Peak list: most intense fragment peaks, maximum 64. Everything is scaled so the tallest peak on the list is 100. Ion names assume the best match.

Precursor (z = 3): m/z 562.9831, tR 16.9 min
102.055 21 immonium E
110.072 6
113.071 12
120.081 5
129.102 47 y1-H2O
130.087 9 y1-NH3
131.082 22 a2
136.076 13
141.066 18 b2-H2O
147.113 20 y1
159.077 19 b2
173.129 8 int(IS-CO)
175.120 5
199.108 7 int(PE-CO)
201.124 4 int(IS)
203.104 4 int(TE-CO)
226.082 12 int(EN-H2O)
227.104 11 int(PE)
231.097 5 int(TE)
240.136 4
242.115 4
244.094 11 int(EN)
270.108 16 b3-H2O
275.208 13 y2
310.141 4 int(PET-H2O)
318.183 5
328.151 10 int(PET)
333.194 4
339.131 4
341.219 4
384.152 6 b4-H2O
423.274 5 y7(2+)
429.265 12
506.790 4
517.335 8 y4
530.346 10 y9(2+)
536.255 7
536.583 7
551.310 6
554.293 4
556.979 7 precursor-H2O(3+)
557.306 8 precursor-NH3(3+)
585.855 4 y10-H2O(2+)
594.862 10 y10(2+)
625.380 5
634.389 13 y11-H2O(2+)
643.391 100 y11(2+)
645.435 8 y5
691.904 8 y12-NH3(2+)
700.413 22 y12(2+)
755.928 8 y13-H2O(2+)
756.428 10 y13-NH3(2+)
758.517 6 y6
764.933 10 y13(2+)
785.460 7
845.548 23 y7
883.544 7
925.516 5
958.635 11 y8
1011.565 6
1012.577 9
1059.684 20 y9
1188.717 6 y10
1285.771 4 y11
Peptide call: GTENPETISIKIEKK
Conf.: secure
Theoretical neutral mass: 1685.9200 Da
Share of listed intensity explained: 80%
Backbone bonds with an ion: 12 of 14
From protein: ATP/GTP-binding site motif A (P-loop):Molybdopterin-guanine dinucleotide biosynthesis protein (mobB, Q6LXB1)
Species: Methanococcus maripaludis

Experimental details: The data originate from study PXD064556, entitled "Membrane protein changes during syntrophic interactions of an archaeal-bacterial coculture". The study covers Nitratidesulfovibrio vulgaris str. Hildenborough and Methanococcus maripaludis S2. Experimental condition: treatment: monoculture; material: whole cells; medium: CCMA medium, anaerobic, 37 °C; time: stationary phase. Proteins were subjected to digestion with trypsin. Fragmentation: HCD; instrument: Orbitrap Exploris 480.